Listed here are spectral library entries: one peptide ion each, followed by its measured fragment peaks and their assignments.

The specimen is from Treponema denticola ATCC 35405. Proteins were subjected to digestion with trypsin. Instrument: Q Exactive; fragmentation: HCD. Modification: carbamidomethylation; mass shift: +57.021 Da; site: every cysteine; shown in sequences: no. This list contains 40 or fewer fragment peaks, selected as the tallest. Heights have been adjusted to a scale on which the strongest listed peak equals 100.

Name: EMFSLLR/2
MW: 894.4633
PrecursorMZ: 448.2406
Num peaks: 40
120.0811 100 Imm-F
129.1026 11
130.0866 6
136.0759 4
147.1131 7
156.1132 5
158.0928 8 y1-NH3
162.0915 3
167.0818 58
173.1288 5 int. SL-CO
175.1193 39 y1
183.1492 4
185.0924 32
199.1799 4
201.1235 6 int. SL
207.1131 9 int. FS-CO
211.1446 4
215.0849 6
217.0981 6 int. FS-H2O
217.1343 4
233.0957 20 a2
235.1077 7 int. FS
243.0807 4 b2-H2O
244.1663 3
245.1284 3
251.1223 3
261.0905 3 b2
271.1768 15 y2-NH3
288.2032 18 y2
330.1821 8 int. FSL-H2O
348.1930 3 int. FSL
357.2504 4
401.2876 18 y3
428.1801 3
470.3134 3 y4-H2O
488.3198 57 y4
527.2485 3
617.3760 5 y5-H2O
618.3718 3
635.3887 47 y5
Match confidence: confident

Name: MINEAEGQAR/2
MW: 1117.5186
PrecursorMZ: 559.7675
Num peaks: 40
129.1023 6
158.0927 7 y1-NH3
169.1339 2
172.1157 48
175.1191 21 y1
183.1128 2
186.0886 2 int. GQ
199.0708 2
201.0875 2 int. EA
216.0983 5 int. NE-CO
217.1371 100 a2
226.0829 8 int. NE-H2O
228.1347 4 int. IN
229.1311 2 y2-NH3
244.0930 14 int. NE
245.1321 9 b2
246.1556 5 y2
297.1200 7 int. NEA-H2O
298.1046 2
315.1294 9 int. NEA
359.1745 5 b3
374.2152 2 y3
383.1939 2
397.1831 2
414.2088 4 y4-NH3
431.2361 35 y4
444.1718 2 int. NEAE
542.2721 2 y5-H2O
614.2933 2 y6-NH3
631.3166 37 y6
646.3843 2
742.3514 4 y7-H2O
743.3456 2
760.3590 16 y7
857.3757 12 y8-NH3
874.4012 52 y8
885.3726 4
987.4855 5 y9
998.4569 2
1005.4869 5
Match confidence: confident

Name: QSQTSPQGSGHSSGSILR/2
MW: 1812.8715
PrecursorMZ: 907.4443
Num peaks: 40
142.5206 5
171.0766 10
175.1192 19 y1
198.0875 12 b2-H2O
216.0981 13 b2
226.1189 10 int. PQ
299.1352 8
309.1192 19
326.1461 11 b3-H2O
327.1298 11 b3-NH3
344.1568 8 b3
409.1837 6
410.1671 13
427.1941 7 b4-H2O
428.1778 7 b4-NH3
478.2050 6
479.1890 9
496.2155 7
497.1999 11
514.2265 6 b5-H2O
545.3419 7 y5
584.7906 8 y12-NH3++
624.3113 10
632.3735 12 y6
632.8235 5 y13-H2O++
641.8291 34 y13++
685.3455 8 y14++
719.4053 21 y7
856.4636 11 y8
898.4385 13 prec-H2O++
913.4857 19 y9
1000.5175 13 y10
1057.5393 38 y11
1168.5745 6 y12-NH3
1185.5986 10 y12
1264.6395 8 y13-H2O
1265.6293 9 y13-NH3
1282.6510 100 y13
1369.6827 26 y14
1470.7306 18 y15
Match confidence: confident

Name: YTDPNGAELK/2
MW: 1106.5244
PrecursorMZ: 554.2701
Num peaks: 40
120.0810 5
129.0661 3 int. GA
129.1024 14 y1-H2O
130.0864 6 y1-NH3
136.0759 100 Imm-Y
147.1131 8 y1
175.1192 3
192.1021 40
202.0865 5
212.1030 7 int. PN
230.0815 7
232.1406 4
237.1236 25 a2
243.1095 3 int. NGA
247.1081 10 b2-H2O
258.1076 3 int. GAE
260.1971 9 y2
265.1183 5 b2
269.1248 5 int. PNG
295.1405 4
323.1347 3
340.1613 6 int. PNGA
362.1349 4 b3-H2O
364.7005 4 y7++
371.2302 6 y3-H2O
372.1511 3 int. NGAE
389.2407 4 y3
452.1776 4
455.1887 4
469.2052 10 int. PNGAE
517.2993 8 y5
582.2881 4 int. PNGAEL
584.2303 4
614.3140 3 y6-NH3
631.3417 7 y6
711.3698 3 y7-NH3
728.3943 34 y7
843.4224 6 y8
857.3141 3
944.4745 3 y9
Match confidence: confident